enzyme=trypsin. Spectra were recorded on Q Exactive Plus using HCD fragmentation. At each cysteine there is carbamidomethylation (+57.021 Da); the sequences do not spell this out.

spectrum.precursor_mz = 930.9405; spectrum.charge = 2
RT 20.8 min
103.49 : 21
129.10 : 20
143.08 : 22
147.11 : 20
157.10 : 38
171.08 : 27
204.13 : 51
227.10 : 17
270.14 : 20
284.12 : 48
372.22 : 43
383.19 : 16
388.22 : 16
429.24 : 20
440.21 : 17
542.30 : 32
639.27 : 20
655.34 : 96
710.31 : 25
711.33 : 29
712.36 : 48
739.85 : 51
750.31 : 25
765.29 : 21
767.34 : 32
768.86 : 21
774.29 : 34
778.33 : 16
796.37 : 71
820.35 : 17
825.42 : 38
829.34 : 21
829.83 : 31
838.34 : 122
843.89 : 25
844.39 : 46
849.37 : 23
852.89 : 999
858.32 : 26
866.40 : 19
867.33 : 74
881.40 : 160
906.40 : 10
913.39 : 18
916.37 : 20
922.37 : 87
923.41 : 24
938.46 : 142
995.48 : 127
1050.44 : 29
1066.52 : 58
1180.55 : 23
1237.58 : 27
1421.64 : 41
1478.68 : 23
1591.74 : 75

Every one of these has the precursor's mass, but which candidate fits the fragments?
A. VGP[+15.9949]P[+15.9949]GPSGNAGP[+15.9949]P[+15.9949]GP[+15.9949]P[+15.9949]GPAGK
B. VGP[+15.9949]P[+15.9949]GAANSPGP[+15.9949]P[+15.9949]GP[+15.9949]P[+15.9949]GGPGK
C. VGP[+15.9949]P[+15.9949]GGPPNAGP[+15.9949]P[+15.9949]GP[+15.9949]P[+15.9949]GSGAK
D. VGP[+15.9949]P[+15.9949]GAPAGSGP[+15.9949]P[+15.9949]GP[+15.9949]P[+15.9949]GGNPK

Chosen: A (VGP[+15.9949]P[+15.9949]GPSGNAGP[+15.9949]P[+15.9949]GP[+15.9949]P[+15.9949]GPAGK).

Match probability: 90%
Ions assigned: 147.11 y1, 204.13 y2, 372.22 y4, 429.24 y5, 542.30 y6, 655.34 y7, 712.36 y8, 825.42 y9, 938.46 y10, 995.48 y11, 1066.52 y12, 1180.55 y13, 1237.58 y14, 1421.64 y16, 711.33 y16++, 1478.68 y17, 739.85 y17++, 1591.74 y18, 796.37 y18++, 852.89 y19++, 881.40 y20++, 157.10 b2, 270.14 b3, 383.19 b4, 440.21 b5, 866.40 b10, 923.41 b11, 843.89 y19-H2O++, 844.39 y19-NH3++, 778.33 b9-NH3, 849.37 b10-NH3, 906.40 b11-NH3, 129.10 a2, 143.08 int GP[+15.9949]-CO, 171.08 int GP[+15.9949], 227.10 int P[+15.9949]P[+15.9949], 284.12 int GP[+15.9949]P[+15.9949]